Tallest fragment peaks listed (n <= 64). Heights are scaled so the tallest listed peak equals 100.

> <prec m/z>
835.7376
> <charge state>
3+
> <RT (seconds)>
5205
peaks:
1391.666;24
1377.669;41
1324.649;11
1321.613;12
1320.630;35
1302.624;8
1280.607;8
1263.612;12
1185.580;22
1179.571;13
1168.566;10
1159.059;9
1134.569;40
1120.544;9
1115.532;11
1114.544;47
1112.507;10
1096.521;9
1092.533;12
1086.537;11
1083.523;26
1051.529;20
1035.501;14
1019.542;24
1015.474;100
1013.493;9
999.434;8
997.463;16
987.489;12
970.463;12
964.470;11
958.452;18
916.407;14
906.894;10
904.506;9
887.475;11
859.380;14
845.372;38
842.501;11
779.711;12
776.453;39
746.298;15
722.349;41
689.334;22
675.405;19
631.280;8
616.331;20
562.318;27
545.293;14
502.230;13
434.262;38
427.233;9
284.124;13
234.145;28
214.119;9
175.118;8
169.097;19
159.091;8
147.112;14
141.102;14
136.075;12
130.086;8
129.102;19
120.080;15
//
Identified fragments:
120.080: imm(F)
129.102: y1-H2O
130.086: y1-NH3
141.102: int PA-CO
147.112: y1
169.097: int PA
234.145: y2
434.262: y4
502.230: int PAGFE
545.293: y5-NH3
562.318: y5
675.405: y6
776.453: y7
845.372: b8
904.506: y8
958.452: b9
997.463: b10-H2O
1015.474: b10
1019.542: y9
1114.544: b11
1134.569: y10
1185.580: b12
1263.612: y11
1302.624: y12-H2O
1320.630: y12
1391.666: y13
Leading candidate: VPAGFEEDLGVAGEDDQTLQSLSK - 0.99
Mods: none | Precursor error: -0.3 ppm | Bonds covered: 15 of 23 | Protein: Zinc finger, zz type domain-containing protein (TGME49_219150, S8EQV9) | Position in protein: 573-596 | Protein's organism: Toxoplasma gondii | Precursor neutral mass: 2504.191 Da

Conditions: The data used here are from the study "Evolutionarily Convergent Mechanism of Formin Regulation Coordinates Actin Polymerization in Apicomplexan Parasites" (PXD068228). The biological material was derived from Toxoplasma gondii ME49. The proteins were cleaved with trypsin. Spectrometer: Orbitrap Eclipse.